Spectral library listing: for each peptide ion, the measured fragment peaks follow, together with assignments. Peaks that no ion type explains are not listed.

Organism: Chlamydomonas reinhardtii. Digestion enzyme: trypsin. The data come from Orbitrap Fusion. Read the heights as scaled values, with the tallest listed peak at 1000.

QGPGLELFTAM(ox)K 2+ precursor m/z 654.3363
[120.081, 172] [imm. F],
[129.102, 127] [y(1)-H2O],
[147.113, 122] [y(1)],
[266.113, 234] [b(3)-NH3],
[294.147, 160] [y(2)],
[323.135, 343] [b(4)-NH3],
[436.218, 169] [b(5)-NH3],
[466.232, 170] [y(4)],
[529.797, 146] [y(10)-CH4SO^2+],
[561.796, 466] [y(10)^2+],
[562.298, 533] [y(10)^2+ 13C],
[613.300, 244] [y(5)],
[645.331, 1000] [precursor-H2O^2+],
[662.388, 136] [y(6)-CH4SO],
[855.428, 278] [y(7)],
[1025.532, 169] [y(9)]
Confidence: almost certain

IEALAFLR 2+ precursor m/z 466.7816
[175.119, 114] [y(1)],
[215.139, 494] [a(2)],
[243.134, 464] [b(2)],
[314.171, 193] [b(3)],
[418.244, 84] [y(3)-NH3],
[435.271, 142] [y(3)],
[506.309, 328] [y(4)],
[619.393, 170] [y(5)],
[690.430, 1000] [y(6)],
[819.471, 514] [y(7)]
Confidence: almost certain

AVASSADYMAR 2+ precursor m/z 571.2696
[143.118, 881] [a(2)],
[159.076, 82] [int(AS)],
[171.113, 442] [b(2)],
[175.119, 58] [y(1)],
[242.150, 165] [b(3)],
[311.171, 48] [b(4)-H2O],
[329.181, 47] [b(4)],
[398.177, 58] [y(7)-H2O^2+],
[540.259, 262] [y(4)],
[655.287, 212] [y(5)],
[726.324, 278] [y(6)],
[813.356, 358] [y(7)],
[882.376, 43] [y(8)-H2O],
[900.387, 517] [y(8)],
[953.414, 112] [y(9)-H2O],
[971.425, 1000] [y(9)]
Confidence: almost certain

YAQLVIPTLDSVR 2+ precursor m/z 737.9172
[136.076, 132] [imm. Y],
[175.118, 94] [y(1)],
[207.112, 105] [a(2)],
[235.107, 164] [b(2)],
[363.166, 294] [b(3)],
[476.249, 230] [b(4)],
[547.325, 103] [a(5)],
[575.317, 158] [b(5)],
[611.861, 101] [y(11)-H2O^2+],
[787.430, 1000] [y(7)],
[900.512, 551] [y(8)],
[999.582, 216] [b(9)],
[1112.665, 328] [y(10)]
Confidence: almost certain

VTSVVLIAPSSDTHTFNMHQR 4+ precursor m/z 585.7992
[173.128, 152] [a(2)],
[175.119, 132] [y(1)],
[185.128, 70] [int(IA)],
[185.165, 158] [int(VL-CO)],
[199.180, 122] [int(LI-CO)],
[201.123, 102] [b(2)],
[213.159, 74] [int(VL)],
[227.175, 89] [int(LI)],
[270.145, 112] [b(3)-H2O],
[286.175, 95] [int(SVV)],
[303.177, 83] [y(2)],
[369.213, 142] [b(4)-H2O],
[387.151, 65] [int(PSSD)],
[387.223, 107] [b(4)],
[399.259, 90] [int(SVVL)],
[486.292, 82] [b(5)],
[519.900, 488] [y(13)^3+],
[581.368, 100] [b(6)-H2O],
[599.376, 132] [b(6)],
[685.320, 88] [y(5)],
[687.304, 110] [y(11)^2+],
[687.808, 123] [y(11)^2+ 13C],
[721.814, 74] [y(12)-H2O^2+],
[730.819, 210] [y(12)^2+],
[731.320, 222] [y(12)^2+ 13C],
[770.341, 200] [y(13)-H2O^2+],
[779.346, 1000] [y(13)^2+],
[814.864, 356] [y(14)^2+],
[815.366, 426] [y(6)-NH3],
[832.387, 118] [y(6)],
[871.407, 169] [y(15)^2+],
[927.949, 66] [y(16)^2+],
[933.436, 132] [y(7)]
Confidence: almost certain